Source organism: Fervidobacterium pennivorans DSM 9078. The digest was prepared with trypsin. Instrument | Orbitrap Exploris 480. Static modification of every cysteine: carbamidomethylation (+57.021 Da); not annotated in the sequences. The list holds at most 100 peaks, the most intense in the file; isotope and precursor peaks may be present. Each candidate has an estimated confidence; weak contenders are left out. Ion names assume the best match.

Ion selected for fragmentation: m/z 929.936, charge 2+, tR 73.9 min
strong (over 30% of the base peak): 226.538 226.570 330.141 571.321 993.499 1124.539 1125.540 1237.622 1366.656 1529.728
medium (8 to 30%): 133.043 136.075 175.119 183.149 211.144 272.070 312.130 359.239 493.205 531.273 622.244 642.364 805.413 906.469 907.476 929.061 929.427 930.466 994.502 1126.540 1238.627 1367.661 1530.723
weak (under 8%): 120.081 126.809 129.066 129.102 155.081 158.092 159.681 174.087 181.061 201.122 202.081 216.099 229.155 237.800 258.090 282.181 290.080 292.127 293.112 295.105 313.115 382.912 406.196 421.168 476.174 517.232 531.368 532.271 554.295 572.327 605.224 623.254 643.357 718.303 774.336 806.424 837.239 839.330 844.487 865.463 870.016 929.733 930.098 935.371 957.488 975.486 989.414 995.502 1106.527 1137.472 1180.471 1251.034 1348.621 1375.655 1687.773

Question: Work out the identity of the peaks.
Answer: y1 = 175.119, y3 = 359.239, y5 = 571.321, y6 = 642.364, y7 = 805.413, y8 = 906.469, y9 = 993.499, y10 = 1124.539, y11 = 1237.622, y12 = 1366.656, y13 = 1529.728, b2 = 202.081, b3 = 330.141, b4 = 493.205, b5 = 622.244, y1-NH3 = 158.092, y5-NH3 = 554.295, y9-H2O = 975.486, y10-H2O = 1106.527, b3-H2O = 312.130, b3-NH3 = 313.115, b4-NH3 = 476.174, b5-NH3 = 605.224, b6-NH3 = 718.303, a2 = 174.087, internal SQ = 216.099, internal QY = 292.127, internal YE = 293.112, internal YEI = 406.196, internal QYE = 421.168, Y immonium = 136.075, y5 isotope = 572.327, y8 isotope = 907.476, y9 isotope = 994.502, y9 2nd isotope = 995.502, y10 isotope = 1125.540, y10 2nd isotope = 1126.540, y11 isotope = 1238.627, y12 isotope = 1367.661, y13 isotope = 1530.723

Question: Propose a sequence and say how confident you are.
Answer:
* NSQYEIMSTYAPDALR, 99%

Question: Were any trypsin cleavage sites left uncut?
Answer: Count: 0.